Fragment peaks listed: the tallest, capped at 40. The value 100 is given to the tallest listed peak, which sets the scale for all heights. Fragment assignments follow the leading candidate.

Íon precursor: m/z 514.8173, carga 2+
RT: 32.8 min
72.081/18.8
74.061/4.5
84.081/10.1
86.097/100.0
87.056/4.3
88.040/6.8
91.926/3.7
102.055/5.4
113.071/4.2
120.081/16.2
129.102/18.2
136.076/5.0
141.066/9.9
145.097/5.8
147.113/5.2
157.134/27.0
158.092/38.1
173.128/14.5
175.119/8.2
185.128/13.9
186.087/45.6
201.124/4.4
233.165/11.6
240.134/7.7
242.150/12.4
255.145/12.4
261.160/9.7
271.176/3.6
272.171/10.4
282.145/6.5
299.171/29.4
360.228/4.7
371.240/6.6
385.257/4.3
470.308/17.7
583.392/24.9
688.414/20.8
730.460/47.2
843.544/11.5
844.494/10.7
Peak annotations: 72.081 imm(V) | 86.097 imm(L/I) | 87.056 a1+ | 120.081 imm(F) | 157.134 internal AI-CO | 158.092 a2+ | 175.119 y1+ | 185.128 internal AI | 186.087 b2+ | 233.165 internal IF-CO | 255.145 y2-NH3+ | 261.160 internal IF | 271.176 a3+ | 272.171 y2+ | 282.145 b3-NH3+ | 299.171 b3+ | 360.228 internal FIV | 371.240 y3+ | 470.308 y4+ | 583.392 y5+ | 730.460 y6+ | 843.544 y7+
Proposed peptide: NAIFIVVPR
Conf.: 99%
Molecular formula: C49H81N13O11; Theoretical neutral mass: 1027.6179 Da; Error: +2.1 ppm; Share of listed intensity explained: 75%; From protein: Probable nicotinate-nucleotide adenylyltransferase (nadD, B5Y804); Position in protein: 128-136; Organism: Coprothermobacter proteolyticus; Neutral mass: 1027.620 Da

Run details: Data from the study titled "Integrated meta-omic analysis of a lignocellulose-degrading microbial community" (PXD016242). Sample conditions: organism: SEM1b microbial consortium (Ruminiclostridium thermocellum, Coprothermobacter proteolyticus, Methanothermobacter thermautotrophicus and others); material: cells from culture; medium: spruce cellulose medium; time: 13 h. Digestion enzyme: trypsin. The instrument was Q Exactive, and the fragmentation method was HCD.